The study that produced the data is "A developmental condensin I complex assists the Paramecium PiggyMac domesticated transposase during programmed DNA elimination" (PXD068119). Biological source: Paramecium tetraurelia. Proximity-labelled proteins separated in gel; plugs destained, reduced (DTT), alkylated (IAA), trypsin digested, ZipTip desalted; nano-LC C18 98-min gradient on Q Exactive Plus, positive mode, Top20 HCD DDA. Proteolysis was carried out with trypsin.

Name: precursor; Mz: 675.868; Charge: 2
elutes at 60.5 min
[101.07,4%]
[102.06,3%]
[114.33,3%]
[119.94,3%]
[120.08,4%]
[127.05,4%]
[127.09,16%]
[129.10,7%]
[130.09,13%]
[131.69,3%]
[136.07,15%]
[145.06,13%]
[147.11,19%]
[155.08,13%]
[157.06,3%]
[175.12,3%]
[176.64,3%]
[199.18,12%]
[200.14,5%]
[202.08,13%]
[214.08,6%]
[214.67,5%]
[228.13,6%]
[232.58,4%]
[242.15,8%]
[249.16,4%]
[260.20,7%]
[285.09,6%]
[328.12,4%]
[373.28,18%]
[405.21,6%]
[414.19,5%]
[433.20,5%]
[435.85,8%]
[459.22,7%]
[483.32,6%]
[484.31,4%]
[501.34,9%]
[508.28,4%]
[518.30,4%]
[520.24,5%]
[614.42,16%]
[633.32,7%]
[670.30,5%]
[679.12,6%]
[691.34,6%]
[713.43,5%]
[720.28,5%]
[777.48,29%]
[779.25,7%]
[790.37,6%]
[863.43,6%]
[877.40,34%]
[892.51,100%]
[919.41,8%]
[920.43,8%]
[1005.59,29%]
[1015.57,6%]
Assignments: 101.07 is imm Q, 127.05 is b2-H2O, 129.10 is y1-H2O, 130.09 is y1-NH3, 136.07 is imm Y, 145.06 is b2, 147.11 is y1, 200.14 is internal NL-CO, 202.08 is internal SN, 214.08 is b3-H2O, 228.13 is internal NL, 242.15 is internal IQ, 260.20 is y2, 328.12 is b4-H2O, 373.28 is y3, 405.21 is internal YIQ, 459.22 is b5, 484.31 is y4-NH3, 501.34 is y4, 520.24 is internal DYIQ, 614.42 is y5, 720.28 is b7-NH3, 777.48 is y6, 892.51 is y7, 1005.59 is y8
Match: GSSNLDYIQIIK [99%]
Monoisotopic mass: 1349.7191 Da; Matched intensity: 62%; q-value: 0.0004